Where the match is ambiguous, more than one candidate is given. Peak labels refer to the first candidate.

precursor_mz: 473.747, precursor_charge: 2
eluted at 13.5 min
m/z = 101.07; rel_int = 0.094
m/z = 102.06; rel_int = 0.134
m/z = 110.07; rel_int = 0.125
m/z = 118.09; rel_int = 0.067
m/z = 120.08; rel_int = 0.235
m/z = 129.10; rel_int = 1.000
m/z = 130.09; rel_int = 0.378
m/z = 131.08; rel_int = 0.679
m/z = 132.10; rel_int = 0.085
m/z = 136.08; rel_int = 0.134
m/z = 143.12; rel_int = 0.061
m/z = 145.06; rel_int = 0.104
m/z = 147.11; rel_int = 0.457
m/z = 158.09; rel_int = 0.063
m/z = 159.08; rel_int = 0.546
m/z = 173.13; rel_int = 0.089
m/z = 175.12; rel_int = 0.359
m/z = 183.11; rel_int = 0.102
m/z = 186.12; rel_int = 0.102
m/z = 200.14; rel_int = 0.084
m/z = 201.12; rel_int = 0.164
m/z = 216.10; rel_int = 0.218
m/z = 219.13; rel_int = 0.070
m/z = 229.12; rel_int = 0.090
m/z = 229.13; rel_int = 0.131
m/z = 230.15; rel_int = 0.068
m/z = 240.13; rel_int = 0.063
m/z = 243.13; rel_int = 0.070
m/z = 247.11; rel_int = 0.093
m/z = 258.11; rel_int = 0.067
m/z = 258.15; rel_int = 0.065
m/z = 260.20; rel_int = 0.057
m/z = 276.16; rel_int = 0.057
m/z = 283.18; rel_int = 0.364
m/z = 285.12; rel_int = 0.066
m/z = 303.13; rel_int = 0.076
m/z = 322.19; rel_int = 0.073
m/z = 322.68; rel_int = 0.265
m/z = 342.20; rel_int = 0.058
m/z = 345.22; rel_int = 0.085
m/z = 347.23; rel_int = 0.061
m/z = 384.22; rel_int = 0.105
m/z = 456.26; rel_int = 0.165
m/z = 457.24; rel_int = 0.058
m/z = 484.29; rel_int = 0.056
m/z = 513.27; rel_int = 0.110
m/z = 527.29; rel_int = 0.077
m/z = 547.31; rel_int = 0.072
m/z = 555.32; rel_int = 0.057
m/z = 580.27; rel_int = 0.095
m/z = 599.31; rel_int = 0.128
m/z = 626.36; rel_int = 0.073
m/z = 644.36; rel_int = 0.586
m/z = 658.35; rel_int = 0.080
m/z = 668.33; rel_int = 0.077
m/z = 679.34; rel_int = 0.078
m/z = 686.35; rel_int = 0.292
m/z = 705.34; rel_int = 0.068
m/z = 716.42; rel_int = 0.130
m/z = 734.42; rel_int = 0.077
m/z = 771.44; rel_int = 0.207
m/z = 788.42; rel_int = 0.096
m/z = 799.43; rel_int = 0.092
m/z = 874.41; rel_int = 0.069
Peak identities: 131.08 a2, 644.36 y6, 159.08 b2, 283.18 int PGK, 686.35 b8, 322.68 y6^2, 216.10 b3, 102.06 imm(E), 513.27 int PGKTE, 384.22 int PGKT, 788.42 y8, 132.10 y1, 658.35 a8, 668.33 b8-18, 303.13 b4, 626.36 y6-18, 547.31 y5, 243.13 y2-18, 285.12 b4-18
Top candidate: SAGSPGKTEL, probability 0.99
Modifications: none | Elemental formula: C39H67N11O16 | Matched intensity: 40% | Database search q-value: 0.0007 | From protein: protein disulfide-isomerase (LOC116305384, A0A6P8IV09) | Location: 355-364 | Measured neutral mass: 945.479 Da | Residues whose order the peaks leave open: S1-A2, G6-T8

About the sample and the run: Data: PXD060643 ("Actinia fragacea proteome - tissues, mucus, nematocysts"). Sample origin: Actinia fragacea. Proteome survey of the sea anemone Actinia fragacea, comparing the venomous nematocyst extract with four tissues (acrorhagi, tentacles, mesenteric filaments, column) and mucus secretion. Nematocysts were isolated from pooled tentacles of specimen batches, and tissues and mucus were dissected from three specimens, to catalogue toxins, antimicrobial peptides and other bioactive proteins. Experimental condition: extract: SDT buffer protein extract, trypsin digest. The digest was prepared with trypsin. Precursors were fragmented using HCD; instrument: Q Exactive HF.